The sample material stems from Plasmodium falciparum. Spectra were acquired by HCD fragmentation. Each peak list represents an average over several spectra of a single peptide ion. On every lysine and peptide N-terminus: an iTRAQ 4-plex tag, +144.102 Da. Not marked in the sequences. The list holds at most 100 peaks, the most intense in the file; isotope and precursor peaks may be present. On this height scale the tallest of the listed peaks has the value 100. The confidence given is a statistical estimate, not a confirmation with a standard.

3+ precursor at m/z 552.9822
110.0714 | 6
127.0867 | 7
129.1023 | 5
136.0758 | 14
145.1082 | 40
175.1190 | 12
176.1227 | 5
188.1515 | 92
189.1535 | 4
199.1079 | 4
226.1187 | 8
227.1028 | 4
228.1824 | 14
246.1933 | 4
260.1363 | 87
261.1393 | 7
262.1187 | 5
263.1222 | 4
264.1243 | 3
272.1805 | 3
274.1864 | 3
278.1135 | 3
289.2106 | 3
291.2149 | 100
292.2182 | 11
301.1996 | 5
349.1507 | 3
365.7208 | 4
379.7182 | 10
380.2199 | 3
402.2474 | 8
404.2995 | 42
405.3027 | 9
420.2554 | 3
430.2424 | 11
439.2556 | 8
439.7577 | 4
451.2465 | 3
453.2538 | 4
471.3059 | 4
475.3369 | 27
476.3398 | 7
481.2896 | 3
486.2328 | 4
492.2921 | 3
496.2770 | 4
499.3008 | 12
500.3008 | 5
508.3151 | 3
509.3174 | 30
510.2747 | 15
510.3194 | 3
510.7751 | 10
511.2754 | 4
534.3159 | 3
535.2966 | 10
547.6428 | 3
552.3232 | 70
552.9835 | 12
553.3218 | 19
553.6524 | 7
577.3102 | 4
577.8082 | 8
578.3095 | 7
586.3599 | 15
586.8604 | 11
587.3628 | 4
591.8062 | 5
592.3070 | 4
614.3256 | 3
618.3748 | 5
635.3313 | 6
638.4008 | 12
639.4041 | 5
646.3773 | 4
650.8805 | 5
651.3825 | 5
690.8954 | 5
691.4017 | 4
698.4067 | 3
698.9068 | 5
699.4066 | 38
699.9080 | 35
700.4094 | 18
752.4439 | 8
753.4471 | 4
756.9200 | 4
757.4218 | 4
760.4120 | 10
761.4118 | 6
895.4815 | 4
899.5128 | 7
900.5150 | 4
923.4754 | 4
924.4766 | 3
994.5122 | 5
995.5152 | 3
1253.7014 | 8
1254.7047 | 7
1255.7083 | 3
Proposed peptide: DPEKFNYALK (99%)
Formula: C69[13C]9H121N16[15N]3O20
Calculated mass: 1655.9248 Da
Share of listed intensity explained: 63%
Bonds covered: 9 of 9
Explained peaks: y1 (291.2149); y2 (404.2995); y3 (475.3369); y4 (638.4008); y5 (752.4439); y6 (899.5128); y7^2 (586.3599); y8^2 (650.8805); y9^2 (699.4066); b1 (260.1363); b3 (486.2328); b4^2 (379.7182); b5^2 (453.2538); b6^2 (510.2747); b7^2 (591.8062); y1-NH3 (274.1864); y9-NH3^2 (690.8954); precursor^3 (552.9835); internal-PE-CO (199.1079); internal-PE (227.1028); internal-FN (262.1187); internal-NY (278.1135); internal-NYA (349.1507); internal-EK (402.2474); internal-PEK-H2O (481.2896); internal-PEK (499.3008); internal-KFN (534.3159); internal-PEKF (646.3773); internal-PEKFN (760.4120); internal-PEKFNY (923.4754); imm Y (136.0758); cleaved tag (145.1082); b1 M+1 (261.1393); y1 M+1 (292.2182); b4^2 M+1 (380.2199); y2 M+1 (405.3027); y3 M+1 (476.3398); internal-PEK M+1 (500.3008); b6^2 M+1 (510.7751); b6^2 M+2 (511.2754); precursor^3 M+1 (553.3218); precursor^3 M+2 (553.6524); y7^2 M+1 (586.8604); y7^2 M+2 (587.3628); b7^2 M+1 (592.3070); y4 M+1 (639.4041); y8^2 M+1 (651.3825); y9-NH3^2 M+1 (691.4017); y9^2 M+1 (699.9080); y9^2 M+2 (700.4094); y5 M+1 (753.4471); internal-PEKFN M+1 (761.4118); y6 M+1 (900.5150); internal-PEKFNY M+1 (924.4766)